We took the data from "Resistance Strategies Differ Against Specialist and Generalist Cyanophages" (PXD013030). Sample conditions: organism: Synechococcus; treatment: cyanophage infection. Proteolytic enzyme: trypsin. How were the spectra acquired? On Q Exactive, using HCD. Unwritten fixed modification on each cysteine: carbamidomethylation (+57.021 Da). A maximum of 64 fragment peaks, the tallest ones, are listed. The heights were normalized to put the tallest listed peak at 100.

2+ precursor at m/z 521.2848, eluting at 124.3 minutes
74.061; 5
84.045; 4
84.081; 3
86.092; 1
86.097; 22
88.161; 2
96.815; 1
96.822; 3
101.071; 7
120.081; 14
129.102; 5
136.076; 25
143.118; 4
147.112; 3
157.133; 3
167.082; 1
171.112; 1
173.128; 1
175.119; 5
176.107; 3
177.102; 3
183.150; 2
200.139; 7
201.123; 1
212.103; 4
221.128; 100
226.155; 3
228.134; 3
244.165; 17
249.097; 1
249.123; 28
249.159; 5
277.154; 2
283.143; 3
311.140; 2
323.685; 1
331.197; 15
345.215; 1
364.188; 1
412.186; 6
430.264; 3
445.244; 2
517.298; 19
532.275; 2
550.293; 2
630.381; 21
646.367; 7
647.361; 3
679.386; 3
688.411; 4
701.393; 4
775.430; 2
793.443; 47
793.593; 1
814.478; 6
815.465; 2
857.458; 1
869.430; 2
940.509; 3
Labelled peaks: [(74.061, "a1+"), (84.081, "Imm-K-NH3"), (86.097, "Imm-L/I"), (120.081, "Imm-F"), (129.102, "y1-H2O+"), (136.076, "Imm-Y"), (147.112, "y1+"), (173.128, "int(LS-CO)"), (201.123, "int(LS)"), (221.128, "a2+"), (226.155, "y2-H2O+"), (244.165, "y2+"), (249.123, "b2+"), (249.159, "int(YL-CO)"), (277.154, "int(YL)"), (283.143, "int(FY-CO)"), (311.140, "int(FY)"), (331.197, "y3+"), (364.188, "int(YLS)"), (412.186, "b3+"), (430.264, "y4+"), (517.298, "y5+"), (630.381, "y6+"), (775.430, "y7-H2O+"), (793.443, "y7+"), (940.509, "y8+")]
Best hit: TFYLSVSPK, 99%
Elemental formula: C50H76N10O14
Calculated monoisotopic mass: 1040.5542 Da
Share of listed intensity explained: 78%
Backbone bonds with an ion: 8 of 8